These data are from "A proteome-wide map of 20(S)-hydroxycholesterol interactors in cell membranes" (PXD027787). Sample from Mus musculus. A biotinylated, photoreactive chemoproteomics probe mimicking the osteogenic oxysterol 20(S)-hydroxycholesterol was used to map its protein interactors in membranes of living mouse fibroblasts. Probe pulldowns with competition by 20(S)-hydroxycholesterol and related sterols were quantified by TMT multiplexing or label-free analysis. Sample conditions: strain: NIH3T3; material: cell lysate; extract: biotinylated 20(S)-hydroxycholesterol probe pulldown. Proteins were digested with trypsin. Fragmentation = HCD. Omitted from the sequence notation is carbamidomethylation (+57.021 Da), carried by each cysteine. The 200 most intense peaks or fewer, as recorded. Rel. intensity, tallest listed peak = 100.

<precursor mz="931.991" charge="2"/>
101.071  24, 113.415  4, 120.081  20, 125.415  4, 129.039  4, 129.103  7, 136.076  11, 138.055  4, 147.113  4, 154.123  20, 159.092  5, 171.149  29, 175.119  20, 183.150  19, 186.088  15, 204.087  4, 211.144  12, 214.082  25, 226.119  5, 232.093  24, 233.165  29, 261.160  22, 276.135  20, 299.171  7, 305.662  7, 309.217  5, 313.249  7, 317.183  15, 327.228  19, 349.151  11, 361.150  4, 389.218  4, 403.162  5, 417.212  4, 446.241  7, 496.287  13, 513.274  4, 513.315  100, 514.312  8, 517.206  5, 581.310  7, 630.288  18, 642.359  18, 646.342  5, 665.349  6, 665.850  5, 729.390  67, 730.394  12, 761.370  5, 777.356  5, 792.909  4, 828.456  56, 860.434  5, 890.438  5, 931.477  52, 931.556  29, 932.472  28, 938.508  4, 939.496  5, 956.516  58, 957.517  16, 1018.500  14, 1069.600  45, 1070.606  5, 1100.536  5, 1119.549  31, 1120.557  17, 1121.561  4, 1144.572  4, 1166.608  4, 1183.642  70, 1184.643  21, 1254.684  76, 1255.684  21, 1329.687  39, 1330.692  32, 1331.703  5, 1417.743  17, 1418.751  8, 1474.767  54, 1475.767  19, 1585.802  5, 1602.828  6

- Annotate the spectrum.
  513.315,y4
1254.684,y11
1183.642,y10
729.390,y6
956.516,y8
828.456,y7
1474.767,y13
1069.600,y9
233.165,a2
101.071,imm. Q
261.160,b2
1184.643,y10 isotope
1255.684,y11 isotope
120.081,imm. F
276.135,int. FQ
175.119,y1
1475.767,y13 isotope
642.359,y5
1417.743,y12
957.517,y8 isotope
186.088,int. QG
1018.500,b9-NH3
496.287,y4-NH3
730.394,y6 isotope
349.151,int. QGY
136.076,imm. Y
1418.751,y12 isotope
299.171,int. ANL
446.241,b4
1602.828,y14
1070.606,y9 isotope
1585.802,y14-NH3
226.119,int. PQ
890.438,b8-NH3
939.496,y8-NH3
777.356,b7-NH3
792.909,y14-H2O++
938.508,y8-H2O
389.218,b3
1166.608,y10-NH3

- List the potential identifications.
  LFQGYANLQVSEPQIR (prob. 0.99)

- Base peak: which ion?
  That's y4 at m/z 513.315, in other words the last 4 residues (PQIR), charge 1+.

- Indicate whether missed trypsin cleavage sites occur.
  No site was missed.